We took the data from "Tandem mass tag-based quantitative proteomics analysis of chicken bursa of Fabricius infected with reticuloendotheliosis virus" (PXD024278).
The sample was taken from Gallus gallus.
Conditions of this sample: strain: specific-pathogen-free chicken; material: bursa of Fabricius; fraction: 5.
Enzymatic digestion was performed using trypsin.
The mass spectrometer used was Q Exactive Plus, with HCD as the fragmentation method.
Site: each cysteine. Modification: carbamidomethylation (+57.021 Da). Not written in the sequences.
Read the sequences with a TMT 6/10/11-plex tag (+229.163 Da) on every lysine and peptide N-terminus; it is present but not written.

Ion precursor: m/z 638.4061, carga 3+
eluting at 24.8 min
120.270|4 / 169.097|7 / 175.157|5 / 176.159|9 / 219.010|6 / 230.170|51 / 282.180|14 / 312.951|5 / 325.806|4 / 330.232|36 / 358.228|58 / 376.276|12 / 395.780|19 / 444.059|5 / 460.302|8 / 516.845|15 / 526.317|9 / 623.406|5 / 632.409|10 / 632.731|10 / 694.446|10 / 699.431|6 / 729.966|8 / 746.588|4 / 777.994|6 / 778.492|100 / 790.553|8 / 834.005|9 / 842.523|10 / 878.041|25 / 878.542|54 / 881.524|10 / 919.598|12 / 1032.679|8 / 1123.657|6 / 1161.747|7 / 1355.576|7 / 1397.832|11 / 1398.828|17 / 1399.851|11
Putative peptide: QPALLELEGKK (prob. 0.99)
Calculated mass: 1912.1966 Da; Precursor error: -0.1 ppm; Matched intensity: 66%; Cleavages seen: 7 of 10; Organism: Gallus gallus; Order not shown by the fragments: L4-E6, G9-K10
Fragment matches:
376.276,y1
790.553,y3
395.780,y3 2+
919.598,y4
460.302,y4 2+
1032.679,y5
516.845,y5 2+
694.446,y8 2+
729.966,y9 2+
778.492,y10 2+
358.228,b1
526.317,b3
881.524,b6
1123.657,b8
330.232,a1
632.409,parent-H2O 3+
632.731,parent-NH3 3+
169.097,int(PA)
282.180,int(PAL)
230.170,whole tag